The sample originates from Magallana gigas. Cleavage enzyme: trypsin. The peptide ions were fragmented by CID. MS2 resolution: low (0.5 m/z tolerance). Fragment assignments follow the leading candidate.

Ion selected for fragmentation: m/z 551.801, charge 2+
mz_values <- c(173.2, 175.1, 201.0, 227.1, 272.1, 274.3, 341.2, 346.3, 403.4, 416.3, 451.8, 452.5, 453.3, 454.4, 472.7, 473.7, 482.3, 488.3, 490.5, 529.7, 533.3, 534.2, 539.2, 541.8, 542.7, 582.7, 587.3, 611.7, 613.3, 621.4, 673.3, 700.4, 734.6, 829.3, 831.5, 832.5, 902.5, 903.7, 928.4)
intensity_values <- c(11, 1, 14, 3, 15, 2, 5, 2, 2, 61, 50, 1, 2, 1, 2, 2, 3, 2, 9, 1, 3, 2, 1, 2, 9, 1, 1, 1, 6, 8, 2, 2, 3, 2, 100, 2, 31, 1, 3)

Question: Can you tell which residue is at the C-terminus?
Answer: R, arginine.

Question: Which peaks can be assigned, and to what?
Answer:
y7: 831.5
y7^2: 416.3
y8^2: 451.8
y8: 902.5
b3: 272.1
b2: 201.0
a2: 173.2
y4: 490.5
p-H2O^2: 542.7
y5: 621.4
b6: 613.3
a4: 341.2
b5: 482.3
y6: 734.6
b9: 928.4
y3: 403.4
y7 iso1: 832.5
y2: 274.3
b8: 829.3
b7: 700.4
y8 iso1: 903.7

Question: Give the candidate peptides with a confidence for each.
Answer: SLAPLMSEVR
Certainty: 99%

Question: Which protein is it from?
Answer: Agmatinase, mitochondrial (CGI_10012293, K1Q8V9), residues 236 to 245; the same sequence is also encoded elsewhere (other genes: 3).

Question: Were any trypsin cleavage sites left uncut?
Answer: No.

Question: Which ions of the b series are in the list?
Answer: b2, b3, b5, b6, b7, b8 and b9.

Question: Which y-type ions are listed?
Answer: y2, y3, y4, y5, y6, y7 and y8.